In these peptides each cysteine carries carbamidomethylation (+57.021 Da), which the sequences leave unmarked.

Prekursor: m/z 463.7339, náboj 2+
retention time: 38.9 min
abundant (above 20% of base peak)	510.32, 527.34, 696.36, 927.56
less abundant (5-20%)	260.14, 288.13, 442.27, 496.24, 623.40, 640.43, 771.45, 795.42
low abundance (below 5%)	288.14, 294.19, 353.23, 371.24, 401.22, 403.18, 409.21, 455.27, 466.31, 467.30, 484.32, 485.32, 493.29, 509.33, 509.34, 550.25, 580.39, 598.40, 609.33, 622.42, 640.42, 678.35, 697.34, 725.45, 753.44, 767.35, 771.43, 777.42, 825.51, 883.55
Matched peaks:
| m/z | ion |
|---|---|
| 294.19 | y2 |
| 409.21 | y3 |
| 496.24 | y4 |
| 609.33 | y5 |
| 696.36 | y6 |
| 795.42 | y7 |
| 678.35 | y6-H2O |
| 777.42 | y7-H2O |
Top candidate: MVSLSDFK
Confidence: 90%
Formula: C41H67N9O13S; Calculated monoisotopic mass: 925.4579 Da; Share of listed intensity explained: 17%; Cleavages seen: 6 of 7; Observed mass: 925.453 Da

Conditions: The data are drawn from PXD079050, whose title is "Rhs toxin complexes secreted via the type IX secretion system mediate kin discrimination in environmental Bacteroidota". The sample under study is from Chryseobacterium nematophagum. Experimental condition: material: culture supernatant (secreted proteins); time: overnight culture; extract: TCA precipitation. Digestion enzyme: trypsin. The data come from timsTOF HT.